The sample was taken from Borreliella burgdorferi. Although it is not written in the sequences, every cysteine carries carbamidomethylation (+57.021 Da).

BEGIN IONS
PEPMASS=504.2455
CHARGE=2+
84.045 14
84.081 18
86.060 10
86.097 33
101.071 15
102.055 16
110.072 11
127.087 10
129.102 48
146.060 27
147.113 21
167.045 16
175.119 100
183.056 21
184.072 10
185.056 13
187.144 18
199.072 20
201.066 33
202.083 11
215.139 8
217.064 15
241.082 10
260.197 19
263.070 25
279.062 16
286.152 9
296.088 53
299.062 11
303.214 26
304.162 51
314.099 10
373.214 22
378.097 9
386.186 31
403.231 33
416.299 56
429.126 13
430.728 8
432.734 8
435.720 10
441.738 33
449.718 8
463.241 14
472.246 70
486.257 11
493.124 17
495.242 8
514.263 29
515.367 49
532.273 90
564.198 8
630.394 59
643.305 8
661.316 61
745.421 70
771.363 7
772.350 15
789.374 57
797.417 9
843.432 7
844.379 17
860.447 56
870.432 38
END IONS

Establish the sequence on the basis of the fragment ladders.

At charge 2+, a precursor m/z of 504.2455 gives a neutral mass of 1006.476 Da.

y ladder, starting at 19.018 for water plus a proton, read from the C-terminus:
y1 175.119: +156.101 = R
y2 303.214: +128.095 = K
y3 416.299: +113.085 = L/I
y4 515.367: +99.068 = V
y5 630.394: +115.027 = D
y6 745.421: +115.027 = D
y7 860.447: +115.026 = D
Final y -> MH+: 147.04 = M(+15.99)

b-ion series, N-terminus onward, starting at 1.007 (a proton):
b2 263.070: +262.063 = a gap that may be D + M(+15.99), or M + M (this step gives no order)
b3 378.097: +115.027 = D
b4 493.124: +115.027 = D

With a calculated mass of 1006.475 Da, M[+15.9949]DDDVLKR is the matched peptide. The steps do not tell L from I, so the letters chosen there are not shown by the ladders.

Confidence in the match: 99%
Fragment ions: y1 (175.12), y6 (745.42), parent-CH4SO 2+ (472.25), y5 (630.39), y3 (416.30), y7 (860.45), y4 (515.37), immonium L/I (86.10), y2 (303.21), b2 (263.07), y6 2+ (373.21), b2-CH4SO (199.07), immonium K-NH3 (84.08), b4 (493.12), b4-CH4SO (429.13), b3-CH4SO (314.10), b3 (378.10), parent-H2O 2+ (495.24), y7 2+ (430.73)